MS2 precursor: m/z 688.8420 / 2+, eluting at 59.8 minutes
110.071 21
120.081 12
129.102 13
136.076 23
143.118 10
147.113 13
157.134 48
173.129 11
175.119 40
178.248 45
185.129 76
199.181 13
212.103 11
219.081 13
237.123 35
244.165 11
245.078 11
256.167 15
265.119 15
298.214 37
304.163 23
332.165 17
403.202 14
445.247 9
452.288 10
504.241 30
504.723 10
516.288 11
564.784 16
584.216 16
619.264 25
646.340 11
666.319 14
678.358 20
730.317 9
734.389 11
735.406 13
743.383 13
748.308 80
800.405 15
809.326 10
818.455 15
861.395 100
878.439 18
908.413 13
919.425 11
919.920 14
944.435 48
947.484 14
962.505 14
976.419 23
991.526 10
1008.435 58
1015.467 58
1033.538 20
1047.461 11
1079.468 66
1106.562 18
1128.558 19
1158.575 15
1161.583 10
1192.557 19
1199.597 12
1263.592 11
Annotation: [(175.119, "y1+ +R"), (304.163, "y2+ +E"), (504.241, "y4+ +AE"), (619.264, "y5+ +D"), (748.308, "y6+ +E"), (861.395, "y7+ +I"), (1008.435, "y8+ +M(+15.99)"), (504.723, "y8++"), (1079.468, "y9+ +A"), (1192.557, "y10+ +L"), (1263.592, "y11+ +A"), (185.129, "b2+ +IA"), (298.214, "b3+ +L"), (516.288, "b5+ +AM(+15.99)"), (944.435, "y8-CH4SO+"), (1015.467, "y9-CH4SO+"), (1128.558, "y10-CH4SO+"), (1199.597, "y11-CH4SO+"), (452.288, "b5-CH4SO+"), (157.134, "a2+"), (219.081, "internal AM(+15.99)"), (245.078, "internal ED"), (256.167, "internal ALA"), (332.165, "internal LAM(+15.99)"), (403.202, "internal ALAM(+15.99)"), (445.247, "internal LAM(+15.99)I")]
Ranking:
1. IALAM(+15.99)IEDAEER | 0.99
Modifications: oxidation on M5 | Error: +3.0 ppm | Explained intensity: 60% | Bond coverage: 10 of 11 | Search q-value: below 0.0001
Probable co-eluting peptide: AMHEDPQVPNFGPPGYGPR/3 at m/z 689.32, with b5+ 584.216, y7+ 743.383, y8+ 800.405, b7+ 809.326, y11+ 1158.575

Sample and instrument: The sample was obtained from Moorella thermoacetica ATCC 39073. Digestion protease: trypsin. Fragmentation: HCD; instrument: Orbitrap Fusion Lumos.